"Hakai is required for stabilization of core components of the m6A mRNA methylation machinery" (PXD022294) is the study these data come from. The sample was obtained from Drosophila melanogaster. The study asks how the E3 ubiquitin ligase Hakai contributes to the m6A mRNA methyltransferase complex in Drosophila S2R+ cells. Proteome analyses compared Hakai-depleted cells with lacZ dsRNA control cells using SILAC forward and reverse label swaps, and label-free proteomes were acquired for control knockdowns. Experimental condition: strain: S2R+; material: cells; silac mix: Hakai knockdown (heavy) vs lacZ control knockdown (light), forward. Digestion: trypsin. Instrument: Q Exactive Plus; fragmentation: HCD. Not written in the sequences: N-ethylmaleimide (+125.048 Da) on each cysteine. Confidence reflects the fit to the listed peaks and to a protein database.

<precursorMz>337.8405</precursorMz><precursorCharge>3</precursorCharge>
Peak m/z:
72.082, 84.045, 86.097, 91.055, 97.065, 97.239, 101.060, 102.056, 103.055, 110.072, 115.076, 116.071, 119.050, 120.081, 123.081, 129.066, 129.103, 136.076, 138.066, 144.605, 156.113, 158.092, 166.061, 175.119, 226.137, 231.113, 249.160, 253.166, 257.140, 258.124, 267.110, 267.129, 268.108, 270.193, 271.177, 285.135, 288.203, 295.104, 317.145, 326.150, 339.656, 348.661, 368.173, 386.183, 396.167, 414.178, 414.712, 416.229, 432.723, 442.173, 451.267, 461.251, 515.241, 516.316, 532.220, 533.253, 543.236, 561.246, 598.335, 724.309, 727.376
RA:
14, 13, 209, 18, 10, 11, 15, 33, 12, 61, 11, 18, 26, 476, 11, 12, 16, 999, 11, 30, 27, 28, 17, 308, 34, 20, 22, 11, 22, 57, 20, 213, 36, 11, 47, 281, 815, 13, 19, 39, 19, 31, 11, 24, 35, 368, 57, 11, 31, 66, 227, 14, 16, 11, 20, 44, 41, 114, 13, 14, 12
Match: FHEFYIR (99%)
Precursor mass error: +2.2 ppm | Cleavages seen: 6 of 6 | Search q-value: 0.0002 | Neutral mass: 1010.500 Da
Fragment annotation: 84.045 -> imm(E-H2O), 86.097 -> imm(L/I), 102.056 -> imm(E), 110.072 -> imm(H), 120.081 -> imm(F), 136.076 -> imm(Y), 144.605 -> y2++, 158.092 -> y1-NH3, 175.119 -> y1, 226.137 -> y3++, 257.140 -> a2, 267.110 -> internal-HE, 270.193 -> y2-H2O, 271.177 -> y2-NH3, 285.135 -> b2, 288.203 -> y2, 386.183 -> a3, 396.167 -> b3-H2O, 414.178 -> b3, 432.723 -> y6++, 451.267 -> y3, 533.253 -> a4, 543.236 -> b4-H2O, 561.246 -> b4, 598.335 -> y4, 724.309 -> b5, 727.376 -> y5